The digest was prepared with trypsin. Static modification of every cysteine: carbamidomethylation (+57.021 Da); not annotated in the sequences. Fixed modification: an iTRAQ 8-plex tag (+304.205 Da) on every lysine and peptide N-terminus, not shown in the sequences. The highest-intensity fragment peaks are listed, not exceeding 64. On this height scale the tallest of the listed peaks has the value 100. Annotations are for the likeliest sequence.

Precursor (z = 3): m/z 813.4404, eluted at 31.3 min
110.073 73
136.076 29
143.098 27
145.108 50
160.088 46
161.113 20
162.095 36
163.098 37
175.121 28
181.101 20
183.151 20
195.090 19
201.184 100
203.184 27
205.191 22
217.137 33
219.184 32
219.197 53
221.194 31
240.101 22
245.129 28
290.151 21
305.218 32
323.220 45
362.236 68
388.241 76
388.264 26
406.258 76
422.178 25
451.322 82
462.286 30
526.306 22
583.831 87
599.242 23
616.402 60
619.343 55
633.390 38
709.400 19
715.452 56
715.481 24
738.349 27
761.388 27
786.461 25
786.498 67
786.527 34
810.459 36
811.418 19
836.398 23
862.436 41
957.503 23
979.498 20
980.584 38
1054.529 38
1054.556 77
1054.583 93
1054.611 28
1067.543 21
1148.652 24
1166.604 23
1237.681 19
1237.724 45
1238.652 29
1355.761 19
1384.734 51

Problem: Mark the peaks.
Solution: 110.073 is H immonium, 406.258 is b1+, 451.322 is y1+, 462.286 is b6++, 526.306 is b8++, 583.831 is b9++, 616.402 is b3+, 619.343 is b10++, 709.400 is y3+, 715.452 is b4+, 786.498 is b5+, 810.459 is y4+, 862.436 is y13++, 957.503 is y5+, 980.584 is b7+, 1054.583 is y6+, 1148.652 is b9-H2O+, 1237.681 is b10+, 1384.734 is b11+

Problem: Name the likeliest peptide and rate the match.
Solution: TPLVAHGADAFPFTEEK
Certainty: high

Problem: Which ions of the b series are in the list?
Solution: b1, b3, b4, b5, b6, b7, b8, b9, b10 and b11.

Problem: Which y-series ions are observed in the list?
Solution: y1, y3, y4, y5, y6 and y13.

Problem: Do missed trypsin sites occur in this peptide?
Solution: None.

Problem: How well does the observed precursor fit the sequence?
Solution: Calculated m/z 813.4440 implies an error of -4.5 ppm.